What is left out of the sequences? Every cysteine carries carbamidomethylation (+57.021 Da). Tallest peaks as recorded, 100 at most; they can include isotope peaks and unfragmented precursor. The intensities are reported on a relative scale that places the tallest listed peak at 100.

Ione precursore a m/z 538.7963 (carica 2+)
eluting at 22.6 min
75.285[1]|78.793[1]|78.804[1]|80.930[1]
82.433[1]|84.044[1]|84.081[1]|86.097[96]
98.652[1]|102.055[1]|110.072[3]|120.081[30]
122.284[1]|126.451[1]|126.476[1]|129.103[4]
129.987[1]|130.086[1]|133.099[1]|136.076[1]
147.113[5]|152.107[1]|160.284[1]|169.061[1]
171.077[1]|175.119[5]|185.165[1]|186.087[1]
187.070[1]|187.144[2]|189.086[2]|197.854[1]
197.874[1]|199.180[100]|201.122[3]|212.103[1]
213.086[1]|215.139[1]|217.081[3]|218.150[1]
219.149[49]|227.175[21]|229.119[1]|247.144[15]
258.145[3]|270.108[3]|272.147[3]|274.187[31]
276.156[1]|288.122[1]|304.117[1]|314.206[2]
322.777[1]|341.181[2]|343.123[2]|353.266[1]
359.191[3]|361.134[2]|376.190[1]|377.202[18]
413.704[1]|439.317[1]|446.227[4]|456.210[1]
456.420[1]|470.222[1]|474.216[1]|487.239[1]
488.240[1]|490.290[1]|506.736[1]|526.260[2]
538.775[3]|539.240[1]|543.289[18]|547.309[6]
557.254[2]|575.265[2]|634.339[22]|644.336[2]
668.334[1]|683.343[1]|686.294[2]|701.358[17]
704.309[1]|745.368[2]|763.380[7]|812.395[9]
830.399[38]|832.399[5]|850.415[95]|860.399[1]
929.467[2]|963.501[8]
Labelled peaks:
m/z 199.180: a2
m/z 86.097: imm(L/I)
m/z 850.415: y8
m/z 634.339: y6
m/z 227.175: b2
m/z 377.202: y3
m/z 963.501: y9
m/z 763.380: y7
m/z 547.309: y5
m/z 832.399: y8-H2O
m/z 147.113: y1
m/z 129.103: y1-H2O
m/z 217.081: int SE
m/z 201.122: int IS
m/z 359.191: y3-H2O
m/z 258.145: y2-H2O
m/z 189.086: int SE-CO
m/z 187.144: int IT-CO
m/z 361.134: int SESG
m/z 745.368: y7-H2O
m/z 314.206: b3
m/z 276.156: y2
m/z 84.081: imm(K-NH3)
m/z 215.139: int IT
m/z 490.290: y4
m/z 130.086: y1-NH3
m/z 102.055: imm(E)
m/z 84.044: imm(E-H2O)
Top hit: LISESGITEK - near certain
PTMs: none
Formula: C46H81N11O18
Explained intensity: 60%
Cleavages seen: 9 of 9
Looks chimeric with: FVEGTPGDVR [z=2] - y1 175.119, b2 247.144, y2 274.187, b3 376.190, y5 543.289, y6 644.336, y7 701.358, y8 830.399, y9 929.467

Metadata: Organism of origin: Sordaria macrospora. Experimental condition: strain: R19027 (wild type); genotype: wild type; genome: PRJNA391581; material: mycelium; time: 7 days; medium: BMM liquid medium; method: trypsin digestion, pH 8. Protease for the digest: trypsin.